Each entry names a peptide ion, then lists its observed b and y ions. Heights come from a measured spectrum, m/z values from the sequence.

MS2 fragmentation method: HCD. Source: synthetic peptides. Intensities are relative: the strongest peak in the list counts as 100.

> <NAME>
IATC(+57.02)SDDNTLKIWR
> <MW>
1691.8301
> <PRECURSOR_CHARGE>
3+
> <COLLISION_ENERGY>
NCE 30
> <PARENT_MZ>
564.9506
#MZ	Abund [%]	ion
175.119	15	y1
185.128	44	b2
286.176	5	b3
361.198	28	y2
465.780	12	y7++
474.282	35	y3
523.293	15	y8++
580.807	13	y9++
602.377	29	y4
624.323	85	y10++
704.338	75	y11++
715.461	14	y5
754.862	100	y12++
759.867	8	b13++
790.380	55	y13++
816.509	10	y6
930.552	13	y7
1045.579	9	y8
1160.606	9	y9
1219.562	1	b11
1247.638	20	y10
1407.669	1	y11

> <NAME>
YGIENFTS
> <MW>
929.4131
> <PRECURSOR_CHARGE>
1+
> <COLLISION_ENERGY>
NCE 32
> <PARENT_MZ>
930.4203
#MZ	Abund [%]	ion
207.098	28	y2
221.092	76	b2
334.176	80	b3
354.166	15	y3
463.219	100	b4
577.262	54	b5
724.330	60	b6
825.378	9	b7

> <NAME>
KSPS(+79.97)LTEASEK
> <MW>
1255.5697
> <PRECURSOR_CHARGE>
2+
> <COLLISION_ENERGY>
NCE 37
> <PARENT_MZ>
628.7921
#MZ	Abund [%]	ion
147.113	100	y1
216.134	59	b2
276.155	36	y2
363.187	59	y3
434.225	59	y4
521.229	23	y9++
563.267	45	y5
664.315	64	y6
777.399	45	y7

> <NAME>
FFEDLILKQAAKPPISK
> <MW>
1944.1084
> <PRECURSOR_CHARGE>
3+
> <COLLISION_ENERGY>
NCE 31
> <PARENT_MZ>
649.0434
#MZ	Abund [%]	ion
147.113	14	y1
234.145	21	y2
335.218	4	y6++
406.255	8	y8++
444.282	7	y4
470.285	9	y9++
503.784	3	b8++
541.334	100	y5
567.813	4	b9++
652.298	6	b5
669.429	22	y6
740.466	32	y7
751.424	6	b13++
765.382	6	b6
811.504	56	y8
856.493	7	b15++
939.562	32	y9
1006.561	26	b8
1134.619	7	b9
1205.656	4	b10
1276.694	5	b11

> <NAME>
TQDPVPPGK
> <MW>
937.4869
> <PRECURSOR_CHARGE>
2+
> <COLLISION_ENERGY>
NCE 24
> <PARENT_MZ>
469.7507
#MZ	Abund [%]	ion
147.113	1	y1
204.134	2	y2
230.114	66	b2
297.684	2	y6++
301.187	9	y3
345.140	47	b3
355.198	1	y7++
398.240	94	y4
419.227	4	y8++
442.193	4	b4
497.308	3	y5
541.262	19	b5
594.361	63	y6
638.314	3	b6
709.388	100	y7
837.446	1	y8

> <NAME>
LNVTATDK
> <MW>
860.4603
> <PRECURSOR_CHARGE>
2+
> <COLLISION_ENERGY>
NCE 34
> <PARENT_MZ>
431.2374
#MZ	Abund [%]	ion
147.113	37	y1
228.134	87	b2
262.140	46	y2
268.140	1	y5++
327.203	4	b3
363.187	59	y3
434.225	66	y4
535.272	100	y5
634.341	73	y6
748.384	58	y7

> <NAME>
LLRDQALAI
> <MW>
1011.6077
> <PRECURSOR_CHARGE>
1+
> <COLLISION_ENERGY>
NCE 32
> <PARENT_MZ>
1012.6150
#MZ	Abund [%]	ion
227.175	3	b2
383.277	8	b3
498.303	27	b4
626.362	5	b5
697.399	5	b6
786.447	4	y7
810.483	8	b7
881.520	18	b8
899.531	100	y8

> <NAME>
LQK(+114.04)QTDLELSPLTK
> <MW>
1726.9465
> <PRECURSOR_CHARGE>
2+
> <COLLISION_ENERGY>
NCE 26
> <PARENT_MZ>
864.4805
#MZ	Abund [%]	ion
147.113	5	y1
242.150	17	b2
248.160	11	y2
361.245	3	y3
458.297	47	y4
484.288	32	b3
545.329	30	y5
612.346	8	b4
658.413	14	y6
713.394	5	b5
743.909	100	y12++
787.456	19	y7
807.938	22	y13++
828.421	7	b6
900.540	15	y8
941.505	8	b7
1015.567	21	y9
1070.548	9	b8
1116.615	49	y10
1183.632	13	b9
1244.673	38	y11
1270.664	19	b10
1486.811	24	y12

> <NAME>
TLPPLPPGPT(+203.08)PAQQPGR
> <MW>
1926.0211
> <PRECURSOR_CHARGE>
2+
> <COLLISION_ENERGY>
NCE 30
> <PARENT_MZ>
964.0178
#MZ	Abund [%]	ion
175.119	10	y1
215.139	66	b2
312.192	26	b3
329.193	49	y3
409.245	42	b4
457.252	10	y4
522.329	100	b5
585.310	4	y5
619.381	24	b6
753.400	34	y7
773.456	3	b8

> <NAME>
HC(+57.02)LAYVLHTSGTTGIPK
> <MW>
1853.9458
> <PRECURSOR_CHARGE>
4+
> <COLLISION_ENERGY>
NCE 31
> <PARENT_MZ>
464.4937
#MZ	Abund [%]	ion
147.113	17	y1
244.166	100	y2
258.163	6	y5++
298.097	33	b2
357.250	5	y3
411.181	29	b3
414.271	17	y4
482.218	39	b4
497.750	8	b8++
499.767	6	y10++
515.319	10	y5
548.274	4	b9++
556.309	4	y11++
605.843	4	y12++
620.301	7	b11++
645.281	20	b5
687.375	4	y13++
744.350	10	b6
857.434	9	b7
861.468	8	y9

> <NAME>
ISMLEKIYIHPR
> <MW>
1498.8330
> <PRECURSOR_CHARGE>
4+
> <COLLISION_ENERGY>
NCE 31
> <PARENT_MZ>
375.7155
#MZ	Abund [%]	ion
136.589	1	y2++
137.082	1	y3+++
175.119	29	y1
201.123	5	b2
205.119	15	y3++
261.661	3	y4++
272.172	81	y2
332.164	7	b3
343.193	7	y5++
390.233	15	y9+++
399.735	7	y6++
409.231	66	y3
410.230	13	b10+++
433.913	11	y10+++
462.924	7	y11+++
463.782	41	y7++
522.315	43	y4
528.303	22	y8++
584.846	34	y9++
650.366	5	y10++
685.378	100	y5
702.385	8	b6
798.462	56	y6
926.557	14	y7
978.533	1	b8
1055.600	2	y8

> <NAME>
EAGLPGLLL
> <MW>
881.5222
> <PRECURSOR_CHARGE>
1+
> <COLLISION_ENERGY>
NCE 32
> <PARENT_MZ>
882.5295
#MZ	Abund [%]	ion
201.087	1	b2
245.186	5	y2
258.108	15	b3
358.270	2	y3
371.193	5	b4
468.245	3	b5
512.344	100	y5
525.267	8	b6
625.428	2	y6
638.351	14	b7
751.435	4	b8